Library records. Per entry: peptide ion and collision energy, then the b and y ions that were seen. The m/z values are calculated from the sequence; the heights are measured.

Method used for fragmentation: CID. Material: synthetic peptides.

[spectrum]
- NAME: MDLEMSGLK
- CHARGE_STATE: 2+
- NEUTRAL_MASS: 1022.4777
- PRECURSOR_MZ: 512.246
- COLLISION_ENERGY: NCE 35
147.113 : 18 (y1)
247.075 : 418 (b2)
260.197 : 21 (y2)
268.149 : 3 (y5^2+)
317.218 : 54 (y3)
332.670 : 3 (y6^2+)
360.159 : 112 (b3)
389.212 : 50 (y7^2+)
404.250 : 103 (y4)
446.726 : 8 (y8^2+)
489.201 : 120 (b4)
535.291 : 354 (y5)
620.242 : 42 (b5)
664.333 : 474 (y6)
707.274 : 31 (b6)
764.295 : 11 (b7)
777.417 : 1000 (y7)
877.379 : 87 (b8)
892.444 : 552 (y8)

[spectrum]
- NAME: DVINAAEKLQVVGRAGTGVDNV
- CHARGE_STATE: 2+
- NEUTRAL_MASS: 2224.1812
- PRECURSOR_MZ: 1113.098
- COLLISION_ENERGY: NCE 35
328.187 : 9 (b3)
347.156 : 8 (y3)
442.230 : 27 (b4)
446.225 : 6 (y4)
503.246 : 11 (y5)
513.267 : 84 (b5)
572.309 : 8 (y12^2+)
584.304 : 76 (b6)
591.330 : 11 (b11^2+)
604.294 : 28 (y6)
636.339 : 7 (y13^2+)
661.315 : 64 (y7)
669.375 : 45 (b13^2+)
713.346 : 100 (b7)
732.352 : 59 (y8)
747.425 : 27 (b14^2+)
756.928 : 45 (y15^2+)
782.944 : 44 (b15^2+)
811.455 : 50 (b16^2+)
821.450 : 41 (y16^2+)
841.441 : 39 (b8)
856.968 : 26 (y17^2+)
861.979 : 86 (b17^2+)
888.453 : 216 (y9)
890.489 : 114 (b18^2+)
892.487 : 60 (y18^2+)
940.023 : 282 (b19^2+)
945.475 : 961 (y10)
949.508 : 137 (y19^2+)
954.525 : 308 (b9)
997.537 : 1000 (b20^2+)
1006.050 : 163 (y20^2+)
1044.543 : 534 (y11)
1055.584 : 521 (y21^2+)
1082.584 : 268 (b10)
1143.612 : 393 (y12)
1181.652 : 150 (b11)
1271.670 : 424 (y13)
1280.721 : 227 (b12)
1337.742 : 54 (b13)
1384.754 : 490 (y14)
1493.844 : 292 (b14)
1512.849 : 276 (y15)
1564.881 : 272 (b15)
1621.902 : 94 (b16)
1641.892 : 130 (y16)
1712.929 : 117 (y17)
1722.950 : 39 (b17)
1779.971 : 11 (b18)
1783.966 : 30 (y18)
1879.040 : 4 (b19)
1898.009 : 32 (y19)
1994.067 : 5 (b20)

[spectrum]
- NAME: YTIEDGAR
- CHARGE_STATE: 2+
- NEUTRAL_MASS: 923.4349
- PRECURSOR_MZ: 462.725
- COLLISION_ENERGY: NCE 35
175.119 : 24 (y1)
209.606 : 1 (y4^2+)
246.156 : 12 (y2)
265.118 : 371 (b2)
303.178 : 70 (y3)
330.669 : 102 (y6^2+)
378.202 : 17 (b3)
381.193 : 13 (y7^2+)
418.204 : 143 (y4)
507.245 : 65 (b4)
547.247 : 379 (y5)
622.272 : 40 (b5)
660.331 : 1000 (y6)
679.293 : 3 (b6)
750.330 : 6 (b7)
761.379 : 97 (y7)

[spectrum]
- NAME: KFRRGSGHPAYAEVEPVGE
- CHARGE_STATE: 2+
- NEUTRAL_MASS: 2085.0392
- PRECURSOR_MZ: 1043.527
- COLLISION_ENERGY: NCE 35
304.150 : 2 (y3)
401.203 : 49 (y4)
432.272 : 16 (b3)
512.283 : 12 (b9^2+)
530.246 : 13 (y5)
588.373 : 26 (b4)
629.314 : 25 (y6)
629.334 : 25 (b11^2+)
645.394 : 8 (b5)
649.307 : 2 (y12^2+)
664.852 : 29 (b12^2+)
721.333 : 40 (y14^2+)
729.373 : 344 (b13^2+)
732.426 : 15 (b6)
758.357 : 12 (y7)
778.908 : 60 (b14^2+)
789.448 : 27 (b7)
827.895 : 5 (y16^2+)
829.394 : 106 (y8)
843.429 : 1000 (b15^2+)
891.955 : 29 (b16^2+)
905.945 : 97 (y17^2+)
926.507 : 58 (b8)
941.490 : 56 (b17^2+)
970.000 : 239 (b18^2+)
979.479 : 477 (y18^2+)
992.457 : 25 (y9)
1023.560 : 15 (b9)
1063.494 : 2 (y10)
1094.597 : 14 (b10)
1160.547 : 41 (y11)
1257.660 : 10 (b11)
1297.606 : 13 (y12)
1328.697 : 10 (b12)
1354.627 : 10 (y13)
1441.659 : 27 (y14)
1457.740 : 9 (b13)
1498.681 : 30 (y15)
1556.808 : 5 (b14)
1654.782 : 25 (y16)
1685.851 : 7 (b15)
1810.883 : 2 (y17)

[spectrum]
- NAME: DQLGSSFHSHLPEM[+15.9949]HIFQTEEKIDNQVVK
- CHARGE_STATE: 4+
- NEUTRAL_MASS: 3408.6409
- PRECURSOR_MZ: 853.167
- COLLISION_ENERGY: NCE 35
244.093 : 25 (b2)
246.181 : 3 (y2)
294.179 : 3 (y5^2+)
315.191 : 1 (y8^3+)
345.250 : 7 (y3)
357.177 : 30 (b3)
358.205 : 20 (y9^3+)
366.165 : 3 (b10^3+)
401.219 : 8 (y10^3+)
403.860 : 1 (b11^3+)
408.235 : 8 (y7^2+)
414.198 : 13 (b4)
436.211 : 4 (b12^3+)
472.282 : 31 (y8^2+)
473.308 : 13 (y4)
477.588 : 3 (y12^3+)
479.225 : 9 (b13^3+)
480.215 : 10 (b9^2+)
501.230 : 12 (b5)
526.611 : 9 (y13^3+)
528.237 : 24 (b14^3+)
536.803 : 41 (y9^2+)
548.744 : 37 (b10^2+)
564.305 : 3 (y14^3+)
573.923 : 6 (b15^3+)
587.351 : 82 (y5)
588.262 : 29 (b6)
601.325 : 11 (y10^2+)
605.286 : 77 (b11^2+)
611.618 : 9 (b16^3+)
651.849 : 23 (y11^2+)
653.812 : 3 (b12^2+)
659.003 : 46 (y16^3+)
702.378 : 81 (y6)
703.327 : 43 (b18^3+)
715.878 : 30 (y12^2+)
718.334 : 28 (b13^2+)
734.368 : 528 (y18^3+)
772.063 : 171 (y19^3+)
780.023 : 27 (b20^3+)
789.412 : 171 (y13^2+)
791.851 : 29 (b14^2+)
815.462 : 150 (y7)
817.749 : 81 (y20^3+)
823.038 : 55 (b21^3+)
860.381 : 20 (b15^2+)
865.736 : 13 (b22^3+)
872.390 : 28 (b8)
892.446 : 121 (y22^3+)
914.484 : 53 (y15^2+)
916.923 : 29 (b16^2+)
941.469 : 57 (y23^3+)
941.773 : 150 (b24^3+)
943.557 : 51 (y8)
959.422 : 22 (b9)
970.480 : 198 (y24^3+)
979.787 : 16 (b25^3+)
988.001 : 23 (y16^2+)
990.457 : 31 (b17^2+)
999.491 : 291 (y25^3+)
1022.473 : 27 (b26^3+)
1052.523 : 27 (y17^2+)
1054.486 : 17 (b18^2+)
1055.496 : 49 (b27^3+)
1056.192 : 1000 (y27^3+)
1072.600 : 54 (y9)
1088.519 : 79 (b28^3+)
1096.481 : 77 (b10)
1098.879 : 12 (y28^3+)
1101.049 : 387 (y18^2+)
1105.010 : 13 (b19^2+)
1157.591 : 64 (y19^2+)
1201.642 : 21 (y10)
1209.565 : 137 (b11)
1226.120 : 29 (y20^2+)
1234.053 : 83 (b21^2+)
1269.636 : 26 (y21^2+)
1298.100 : 10 (b22^2+)
1302.690 : 18 (y11)
1306.617 : 8 (b12)
1338.166 : 8 (y22^2+)
1354.642 : 6 (b23^2+)
1411.700 : 2 (y23^2+)
1412.156 : 8 (b24^2+)
1430.749 : 5 (y12)
1435.660 : 7 (b13)
1455.216 : 3 (y24^2+)
1469.177 : 3 (b25^2+)
1498.732 : 1 (y25^2+)
1577.817 : 20 (y13)
1583.785 : 1 (y27^2+)
1690.901 : 1 (y14)

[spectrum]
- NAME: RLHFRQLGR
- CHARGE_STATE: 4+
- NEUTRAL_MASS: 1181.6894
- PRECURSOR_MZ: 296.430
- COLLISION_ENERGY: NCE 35
88.063 : 1 (y1^2+)
136.422 : 1 (b3^3+)
173.116 : 6 (y3^2+)
175.119 : 19 (y1)
185.445 : 4 (b4^3+)
204.129 : 114 (b3^2+)
210.466 : 4 (y5^3+)
232.140 : 64 (y2)
237.145 : 31 (y4^2+)
237.478 : 31 (b5^3+)
259.489 : 14 (y6^3+)
270.192 : 140 (b2)
277.664 : 37 (b4^2+)
280.165 : 33 (b6^3+)
305.175 : 143 (y7^3+)
315.196 : 80 (y5^2+)
317.859 : 4 (b7^3+)
336.867 : 9 (b8^3+)
342.870 : 1000 (y8^3+)
345.224 : 27 (y3)
355.714 : 29 (b5^2+)
388.730 : 890 (y6^2+)
407.251 : 38 (b3)
419.743 : 18 (b6^2+)
457.259 : 36 (y7^2+)
473.283 : 14 (y4)
504.796 : 1 (b8^2+)
513.801 : 3 (y8^2+)
554.320 : 1 (b4)